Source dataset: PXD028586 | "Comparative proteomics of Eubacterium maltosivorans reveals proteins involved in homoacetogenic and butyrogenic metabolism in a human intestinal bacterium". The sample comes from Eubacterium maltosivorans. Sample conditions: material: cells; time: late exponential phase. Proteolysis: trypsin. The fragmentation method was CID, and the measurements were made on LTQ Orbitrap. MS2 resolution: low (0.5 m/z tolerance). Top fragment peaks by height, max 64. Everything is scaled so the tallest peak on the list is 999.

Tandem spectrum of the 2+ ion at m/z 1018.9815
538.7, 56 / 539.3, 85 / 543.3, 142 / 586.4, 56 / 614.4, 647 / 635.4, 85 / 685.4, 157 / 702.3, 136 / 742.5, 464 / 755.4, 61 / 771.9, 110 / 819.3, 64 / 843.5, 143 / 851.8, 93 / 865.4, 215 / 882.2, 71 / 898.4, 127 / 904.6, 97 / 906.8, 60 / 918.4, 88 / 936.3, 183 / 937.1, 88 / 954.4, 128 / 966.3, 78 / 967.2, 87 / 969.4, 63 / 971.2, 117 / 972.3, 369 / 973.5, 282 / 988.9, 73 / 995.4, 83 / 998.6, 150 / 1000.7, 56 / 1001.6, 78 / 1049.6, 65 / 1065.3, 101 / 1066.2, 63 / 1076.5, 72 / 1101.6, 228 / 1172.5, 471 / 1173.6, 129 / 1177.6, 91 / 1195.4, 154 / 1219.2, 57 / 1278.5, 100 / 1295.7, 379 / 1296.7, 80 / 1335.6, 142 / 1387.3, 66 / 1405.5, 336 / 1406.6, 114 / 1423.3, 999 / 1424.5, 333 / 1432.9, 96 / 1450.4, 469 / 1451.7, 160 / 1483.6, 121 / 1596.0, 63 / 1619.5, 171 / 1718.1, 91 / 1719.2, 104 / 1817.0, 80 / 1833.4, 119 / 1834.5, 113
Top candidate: VMDQIDYAEETGAPVVDGK, 0.99
PTMs: none; Chemical formula: C87H137N21O33S; Mass error: +3.7 ppm; Intensity explained: 55%; Bonds covered: 10 of 18; Protein: Aldehyde dehydrogenase EutE (CPZ25_010665, A0A4P9CFU1); Observed mass: 2035.948 Da
Ion assignments: y6 614.4, y7 or b6-NH3 685.4, b6 702.3, y8 742.5, y9 843.5, b7 865.4, b8-H2O 918.4, b8 936.3, b8 isotope 937.1, y10-H2O 954.4, y18++ 969.4, y10 972.3, y10 isotope 973.5, b9 1065.3, b9 isotope 1066.2, y11 1101.6, y12 1172.5, y12 isotope 1173.6, b10-NH3 1177.6, b11-NH3 1278.5, b11 1295.7, b11 isotope 1296.7, y13 1335.6, b13-H2O 1405.5, y14 1450.4, b15 1619.5